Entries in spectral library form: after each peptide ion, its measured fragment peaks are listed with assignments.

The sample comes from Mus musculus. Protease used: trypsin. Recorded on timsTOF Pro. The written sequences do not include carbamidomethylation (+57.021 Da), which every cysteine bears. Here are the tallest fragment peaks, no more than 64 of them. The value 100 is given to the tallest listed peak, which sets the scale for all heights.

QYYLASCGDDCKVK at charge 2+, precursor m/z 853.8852
264.136;2.2% "a(2)"
292.129;2.2% "b(2)"
437.179;1.0% "b(3)-H2O"
438.163;1.5% "b(3)-NH3"
455.191;5.1% "b(3)"
498.184;1.7%
523.264;1.6%
534.308;2.1% "y(4)"
534.731;1.1% "y(9)++"
551.252;3.6% "b(4)-NH3"
568.274;4.6% "b(4)"
570.245;1.6% "y(10)++"
611.312;2.9%
622.291;3.7% "b(5)-NH3"
639.313;2.8% "b(5)"
649.336;2.5% "y(5)"
710.320;1.1%
726.346;2.0% "b(6)"
764.368;1.2% "y(6)"
821.383;3.6% "y(7)"
836.364;3.8%
844.873;8.7% "precursor-H2O++"
846.373;1.4%
981.413;6.0% "y(8)"
1068.446;11.0% "y(9)"
1139.481;8.2% "y(10)"
1252.566;4.7% "y(11)"
1415.621;9.5% "y(12)"
1640.755;5.9%
1689.730;49.9%
1705.401;1.3%
1706.753;100.0% "precursor"
1708.752;7.3%
1708.986;1.2%
1711.934;3.7%
Match probability: 99%